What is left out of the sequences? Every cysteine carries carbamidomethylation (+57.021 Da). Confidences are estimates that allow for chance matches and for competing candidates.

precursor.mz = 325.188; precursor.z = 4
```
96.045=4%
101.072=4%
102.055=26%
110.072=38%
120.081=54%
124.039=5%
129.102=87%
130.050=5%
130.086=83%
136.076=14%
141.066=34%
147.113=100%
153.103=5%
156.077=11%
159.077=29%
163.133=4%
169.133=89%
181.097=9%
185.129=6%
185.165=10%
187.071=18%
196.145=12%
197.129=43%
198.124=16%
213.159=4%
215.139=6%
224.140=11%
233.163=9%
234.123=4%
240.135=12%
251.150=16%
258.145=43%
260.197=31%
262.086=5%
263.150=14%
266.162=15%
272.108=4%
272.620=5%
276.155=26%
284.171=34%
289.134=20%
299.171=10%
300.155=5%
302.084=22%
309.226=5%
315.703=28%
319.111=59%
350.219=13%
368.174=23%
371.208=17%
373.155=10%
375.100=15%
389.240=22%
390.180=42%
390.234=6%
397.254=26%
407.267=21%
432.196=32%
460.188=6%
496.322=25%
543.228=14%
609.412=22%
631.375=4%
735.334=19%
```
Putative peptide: KCTLGEIVIHK
Confidence in the match: almost certain
Calculated monoisotopic mass: 1296.7224 Da
Explained intensity: 41%
Bonds covered: 7 of 10
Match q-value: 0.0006
Neutral mass: 1296.723 Da
Stretches of unproven order: K1-C2, L4-E6
Marked peaks: y1 at 147.113, y2 at 284.171, y3 at 397.254, y4 at 496.322, y5 at 609.412, b2 at 289.134, b3 at 390.180, y1-H2O at 129.102, y1-NH3 at 130.086, y2-H2O at 266.162, y7-H2O^2+ at 389.240, b2-NH3 at 272.108, b3-NH3 at 373.155, int(LGE) at 300.155, int(VIH) at 350.219, Imm-E at 102.055, Imm-H at 110.072

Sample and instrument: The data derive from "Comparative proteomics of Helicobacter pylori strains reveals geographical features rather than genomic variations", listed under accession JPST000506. Experimental condition: organism: Helicobacter pylori. The peptides result from digestion with trypsin.